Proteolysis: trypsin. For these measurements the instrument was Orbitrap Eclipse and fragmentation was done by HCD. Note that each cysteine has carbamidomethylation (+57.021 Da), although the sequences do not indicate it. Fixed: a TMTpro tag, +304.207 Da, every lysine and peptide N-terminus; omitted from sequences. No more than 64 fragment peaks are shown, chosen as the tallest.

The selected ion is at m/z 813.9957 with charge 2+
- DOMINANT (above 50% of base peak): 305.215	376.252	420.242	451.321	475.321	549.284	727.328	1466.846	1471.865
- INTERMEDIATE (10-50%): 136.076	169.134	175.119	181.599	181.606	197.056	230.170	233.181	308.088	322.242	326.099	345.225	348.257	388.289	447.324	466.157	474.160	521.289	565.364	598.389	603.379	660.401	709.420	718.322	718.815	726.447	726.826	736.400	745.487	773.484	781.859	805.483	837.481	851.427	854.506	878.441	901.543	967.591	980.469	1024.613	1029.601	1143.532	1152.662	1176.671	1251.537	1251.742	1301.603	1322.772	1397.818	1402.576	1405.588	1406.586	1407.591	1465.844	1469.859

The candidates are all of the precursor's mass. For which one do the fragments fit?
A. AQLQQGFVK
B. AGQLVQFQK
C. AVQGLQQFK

C - AVQGLQQFK. b and y ions matched to peaks: 4 for A, 8 for B and 16 for C.

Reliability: almost certain
Peak annotations:
| m/z | ion |
|---|---|
| 451.321 | y1 |
| 598.389 | y2 |
| 726.447 | y3 |
| 854.506 | y4 |
| 967.591 | y5 |
| 1024.613 | y6 |
| 1152.662 | y7 |
| 1251.742 | y8 |
| 376.252 | b1 |
| 475.321 | b2 |
| 603.379 | b3 |
| 660.401 | b4 |
| 773.484 | b5 |
| 901.543 | b6 |
| 1029.601 | b7 |
| 1176.671 | b8 |
| 709.420 | y3-NH3 |
| 837.481 | y4-NH3 |
| 348.257 | a1 |
| 447.324 | a2 |
| 745.487 | a5 |
| 805.483 | precursor-NH3++ |
| 305.215 | whole tag |